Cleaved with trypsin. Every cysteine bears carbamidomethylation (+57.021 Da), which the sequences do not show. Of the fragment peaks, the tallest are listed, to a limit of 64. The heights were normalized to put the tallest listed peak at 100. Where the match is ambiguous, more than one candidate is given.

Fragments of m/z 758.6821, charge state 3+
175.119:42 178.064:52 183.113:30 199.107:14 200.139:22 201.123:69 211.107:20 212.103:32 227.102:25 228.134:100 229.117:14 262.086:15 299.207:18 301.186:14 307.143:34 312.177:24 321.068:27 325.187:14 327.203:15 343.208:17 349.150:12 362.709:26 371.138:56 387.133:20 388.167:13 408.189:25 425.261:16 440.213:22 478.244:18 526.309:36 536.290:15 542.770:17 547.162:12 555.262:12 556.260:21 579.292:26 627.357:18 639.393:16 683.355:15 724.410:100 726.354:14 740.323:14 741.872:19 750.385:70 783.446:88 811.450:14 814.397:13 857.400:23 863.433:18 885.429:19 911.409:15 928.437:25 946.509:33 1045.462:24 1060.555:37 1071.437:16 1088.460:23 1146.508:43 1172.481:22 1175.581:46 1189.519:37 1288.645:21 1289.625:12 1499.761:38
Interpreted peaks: 783.446 y7; 750.385 y13++; 201.123 a2; 371.138 b3-H2O; 1175.581 y10; 175.119 y1; 1499.761 y13; 1060.555 y9; 526.309 y4; 946.509 y8; 579.292 y10-H2O++; 312.177 y2; 440.213 int(PNLN[Deamidated]); 211.107 b2-H2O; 387.133 int(CPE); 741.872 y13-NH3++; 863.433 y15++; 425.261 y3; 639.393 y5; 229.117 b2; 325.187 int(PNL); 547.162 int(CCPE)
Call: EVCCPEPNLN[Deamidated]NYGSITLHR
Est. probability: 95%
Mods: deamidation on N10; Calculated monoisotopic mass: 2273.0205 Da; Precursor error: +1.7 ppm; Intensity explained: 41%; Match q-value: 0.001; Observed mass: 2273.024 Da; Order not fixed by the main ion series: E1-V2, P5-E6, P7-L9, G13-S14